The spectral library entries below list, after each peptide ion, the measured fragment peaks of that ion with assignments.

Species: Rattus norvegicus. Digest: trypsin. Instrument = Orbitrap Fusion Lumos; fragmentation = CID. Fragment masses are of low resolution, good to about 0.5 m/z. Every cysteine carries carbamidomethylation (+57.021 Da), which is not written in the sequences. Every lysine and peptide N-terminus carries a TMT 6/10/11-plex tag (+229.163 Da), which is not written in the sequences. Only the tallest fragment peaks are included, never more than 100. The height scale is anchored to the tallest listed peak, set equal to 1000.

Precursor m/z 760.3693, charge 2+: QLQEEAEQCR
(230.12;147)
(247.19;20)
(248.10;15)
(313.23;17)
(318.14;32) = y2-NH3
(330.18;76) = a1
(335.08;30) = y2
(358.24;153) = b1
(359.13;31) = b1 isotope
(376.22;314)
(428.09;18)
(429.26;27)
(433.29;51)
(443.27;39) = a2
(445.19;28) = y3-H2O
(446.06;26)
(447.17;25)
(463.19;220) = y3
(464.61;16)
(471.27;156) = b2
(486.31;50)
(487.26;63)
(488.21;23)
(504.25;238)
(504.92;24)
(518.30;36)
(531.27;47)
(532.35;24)
(571.14;20)
(574.15;16)
(589.36;25)
(592.32;61) = y4
(599.35;204) = b3
(603.34;74)
(604.27;61)
(606.20;24)
(642.45;18)
(643.44;50)
(645.32;28) = y5-H2O
(660.41;1000)
(661.61;17)
(663.26;360) = y5
(664.40;28) = y5 isotope
(673.30;33)
(694.38;23)
(696.37;70)
(700.34;39) = a4
(706.05;18)
(714.91;181)
(716.07;18)
(728.39;233) = b4
(729.34;16) = b4 isotope
(732.37;15)
(738.27;30)
(739.42;43)
(742.43;283)
(743.40;102)
(746.18;20)
(751.66;336) = precursor-H2O++
(752.67;20)
(774.32;40) = y6-H2O
(775.33;15)
(792.30;163) = y6
(793.03;15)
(829.41;58) = a5
(840.41;16)
(857.45;419) = b5
(858.37;15) = b5 isotope
(900.48;21) = a6
(902.41;22)
(921.39;139) = y7
(922.53;18) = y7 isotope
(928.51;218) = b6
(929.55;19) = b6 isotope
(979.55;14)
(1029.55;48) = a7
(1031.34;70) = y8-H2O
(1032.32;56)
(1049.43;206) = y8
(1050.65;18)
(1057.56;338) = b7
(1087.54;15)
(1162.52;361) = y9
(1163.37;30) = y9 isotope
(1167.56;16)
(1185.58;142) = b8
(1254.66;16)
(1272.53;15)
(1273.49;37)
(1290.55;60)
(1317.62;20)
(1327.99;23)
(1345.59;76) = b9
(1346.57;22) = b9 isotope
(1347.63;16)
(1361.65;133)
(1362.63;151)
(1363.65;240)
(1364.60;92)
(1365.60;108)
Conf.: 99%

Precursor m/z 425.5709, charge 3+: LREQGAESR
(158.10;24)
(175.16;48) = y1
(230.18;19)
(244.18;18)
(245.19;40)
(246.14;21)
(250.27;21)
(262.12;434) = y2
(263.08;35)
(300.68;33)
(306.14;14)
(314.88;42)
(343.17;19)
(345.21;10)
(359.10;30)
(359.90;26)
(361.37;11)
(367.49;17)
(368.30;43)
(376.28;12)
(378.85;13)
(381.03;14)
(384.81;10)
(390.23;10)
(391.14;41) = y3
(392.16;17)
(393.52;65)
(394.21;22)
(395.33;10)
(398.80;32)
(399.95;33)
(404.30;34)
(405.26;12)
(407.20;22) = b5++
(407.98;29)
(409.52;23)
(410.57;11)
(411.59;16)
(413.90;23)
(415.52;23)
(416.71;427)
(419.66;117) = precursor-H2O+++
(428.85;30)
(442.73;101) = b6++
(443.36;23)
(457.27;13)
(462.21;26) = y4
(482.33;29) = b2-NH3
(483.32;12) = b2-NH3 isotope
(492.65;10)
(493.42;194)
(498.96;13)
(506.55;16)
(507.41;1000) = b7++
(519.26;76) = y5
(523.39;15)
(536.89;26)
(541.61;23)
(542.29;15)
(544.28;45)
(550.64;92) = b8++
(551.31;35)
(559.07;97)
(559.97;252)
(561.17;39)
(574.18;12)
(603.34;15)
(604.28;21)
(611.39;22) = b3-NH3
(628.34;20) = b3
(629.42;12)
(630.16;13)
(647.24;19)
(675.28;56)
(676.28;26)
(691.31;20)
(692.37;27)
(693.30;46)
(694.30;26)
(695.37;11)
(857.38;11)
Conf.: 99%

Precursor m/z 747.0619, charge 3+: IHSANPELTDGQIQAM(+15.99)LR
(376.44;112)
(424.24;33)
(429.45;40)
(435.26;66) = y3
(481.30;32)
(484.51;81)
(485.33;32)
(489.93;323) = b7++
(506.28;162) = y4
(507.33;32) = y4 isotope
(532.42;33)
(538.38;44)
(546.51;369) = b8++
(556.07;34)
(574.93;38) = y10++
(587.98;201) = b9-H2O++
(596.13;35)
(596.98;94) = b9++
(600.43;46)
(604.57;35)
(606.57;46)
(634.38;274) = y5
(635.33;73) = y5 isotope
(638.55;41)
(639.56;41)
(645.41;62)
(648.58;40)
(654.56;486) = b10++
(679.69;36)
(682.69;113) = b11++
(683.40;228)
(684.39;42)
(685.95;314)
(688.41;42)
(689.33;38)
(690.45;46)
(691.53;138)
(695.44;51)
(697.46;33)
(701.47;34)
(705.70;33)
(709.57;87)
(710.23;40)
(711.52;114)
(712.34;101)
(714.24;54)
(715.37;69)
(716.54;53)
(719.99;80)
(720.98;41)
(722.65;49)
(724.35;113)
(725.82;1000)
(726.99;35)
(729.25;143)
(730.79;78)
(731.59;69)
(732.81;94)
(735.43;220) = b5-NH3 or y13-H2O++
(736.16;81)
(738.11;192) = b12-H2O++
(738.93;50)
(741.26;74)
(752.40;102) = b5
(753.40;53) = b5 isotope
(767.72;32)
(789.39;44)
(794.66;48)
(802.55;35)
(803.61;478) = b13++
(804.61;37)
(805.56;46)
(814.21;33)
(848.34;41)
(858.24;61)
(859.27;51)
(867.74;374) = b14++
(875.43;72) = y7
(876.38;62)
(903.17;191) = b15++
(908.73;123)
(913.79;69)
(932.55;300) = y8
(933.49;71) = y8 isotope
(944.42;34)
(976.49;56) = b16++
(977.10;96)
(978.51;32) = b7
(1011.09;37)
(1028.56;35)
(1033.33;136) = b17++
(1041.34;32)
(1042.32;72)
(1043.22;52)
(1047.53;116) = y9
(1048.55;48) = y9 isotope
(1091.58;34) = b8
(1148.55;131) = y10
(1149.66;72) = y10 isotope
(1262.70;33)
Conf.: 99%

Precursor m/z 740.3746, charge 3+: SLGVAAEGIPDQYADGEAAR
(246.18;13)
(258.19;17)
(317.19;32)
(329.18;28)
(341.25;16)
(364.78;55)
(429.44;68)
(430.28;12)
(457.91;323) = b8++
(458.91;10)
(500.54;35)
(503.18;17)
(504.17;23)
(514.51;366) = b9++
(575.27;11)
(586.35;51) = b4
(587.64;42)
(588.32;27)
(597.02;1000) = y11++
(598.33;12)
(618.30;41) = y6
(653.46;28) = y12++
(657.42;71) = b5
(658.28;27) = b5 isotope
(667.38;19)
(682.06;59) = y13++
(684.70;10)
(689.36;47) = y7
(690.29;31)
(691.36;17)
(695.63;32)
(728.57;43) = b6
(729.37;18) = b6 isotope
(731.54;13)
(766.03;86) = b13++
(801.58;30) = b14++
(852.39;31) = y8
(857.49;59) = b7
(858.46;24) = b7 isotope
(859.26;12)
(876.32;36)
(877.31;13)
(880.15;23)
(889.40;17)
(913.70;17)
(914.54;303) = b8
(915.49;140) = b8 isotope
(947.39;12)
(952.42;32)
(987.42;31) = b18++
(988.09;19)
(1023.30;57)
(1026.63;20)
(1027.64;507) = b9
(1028.67;219) = b9 isotope
(1029.67;19)
(1174.54;23) = y11-H2O
(1175.55;19) = y11-H2O isotope
(1192.56;597) = y11
(1193.55;327) = y11 isotope
(1194.57;47)
Conf.: 99%